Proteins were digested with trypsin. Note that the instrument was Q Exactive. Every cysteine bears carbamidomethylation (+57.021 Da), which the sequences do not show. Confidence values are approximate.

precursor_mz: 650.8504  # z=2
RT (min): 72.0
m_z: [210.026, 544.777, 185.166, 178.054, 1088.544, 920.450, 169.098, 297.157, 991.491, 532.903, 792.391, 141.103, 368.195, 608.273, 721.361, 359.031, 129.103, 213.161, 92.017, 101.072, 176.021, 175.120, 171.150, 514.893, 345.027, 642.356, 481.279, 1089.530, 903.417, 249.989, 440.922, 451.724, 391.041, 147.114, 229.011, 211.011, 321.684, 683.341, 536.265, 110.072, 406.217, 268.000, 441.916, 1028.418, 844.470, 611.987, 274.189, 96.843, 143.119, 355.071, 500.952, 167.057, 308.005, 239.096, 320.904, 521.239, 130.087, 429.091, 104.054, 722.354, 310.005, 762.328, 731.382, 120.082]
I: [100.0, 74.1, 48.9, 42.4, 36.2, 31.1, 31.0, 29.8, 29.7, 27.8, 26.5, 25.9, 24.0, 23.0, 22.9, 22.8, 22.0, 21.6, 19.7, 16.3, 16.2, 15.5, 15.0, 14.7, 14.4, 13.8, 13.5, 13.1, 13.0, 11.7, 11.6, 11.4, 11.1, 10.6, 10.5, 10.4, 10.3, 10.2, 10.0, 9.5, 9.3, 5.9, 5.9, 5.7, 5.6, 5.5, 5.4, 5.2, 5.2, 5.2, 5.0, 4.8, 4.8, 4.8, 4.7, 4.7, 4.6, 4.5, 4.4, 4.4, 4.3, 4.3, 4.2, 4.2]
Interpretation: LVPAQAISDMQK (high)
Elemental formula: C56H97N15O18S
Backbone bonds with an ion: 9 of 11
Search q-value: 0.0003
Precursor neutral mass: 1299.686 Da
Annotated peaks: y1 (147.114) | y3 (406.217) | y4 (521.239) | y5 (608.273) | y6 (721.361) | y7 (792.391) | y8 (920.450) | y9 (991.491) | y10 (1088.544) | y10++ (544.777) | b2 (213.161) | y1-H2O (129.103) | y1-NH3 (130.087) | y8-NH3 (903.417) | y8-H2O++ (451.724) | y10-NH3++ (536.265) | a2 (185.166) | int(PAQ) (297.157) | int(PAQA) (368.195) | int(PAQAI) (481.279) | Imm-Q (101.072) | Imm-M (104.054)